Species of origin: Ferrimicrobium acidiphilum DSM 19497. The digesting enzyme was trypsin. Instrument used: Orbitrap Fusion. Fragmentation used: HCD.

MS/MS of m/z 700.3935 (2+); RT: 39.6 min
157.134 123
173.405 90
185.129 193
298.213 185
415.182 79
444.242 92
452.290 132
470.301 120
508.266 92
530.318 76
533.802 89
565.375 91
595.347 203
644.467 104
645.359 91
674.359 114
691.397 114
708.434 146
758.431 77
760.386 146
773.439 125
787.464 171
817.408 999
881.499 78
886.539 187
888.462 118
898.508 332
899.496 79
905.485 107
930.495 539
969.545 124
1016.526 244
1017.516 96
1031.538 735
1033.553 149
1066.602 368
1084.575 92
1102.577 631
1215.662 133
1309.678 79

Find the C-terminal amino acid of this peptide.
That is arginine (R).

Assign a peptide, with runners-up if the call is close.
#1 ALIATLGDDLLER [99%]

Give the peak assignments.
- 157.134: a2+
- 185.129: b2+
- 298.213: b3+
- 452.290: b5-H2O+
- 470.301: b5+
- 565.375: b6-H2O+
- 645.359: y5+
- 760.386: y6+
- 817.408: y7+
- 930.495: y8+
- 1031.538: y9+
- 1084.575: y10-H2O+
- 1102.577: y10+
- 1215.662: y11+

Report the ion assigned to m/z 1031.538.
The signal at m/z 1031.538 corresponds to y9+, namely the last 9 residues (TLGDDLLER), charge 1+.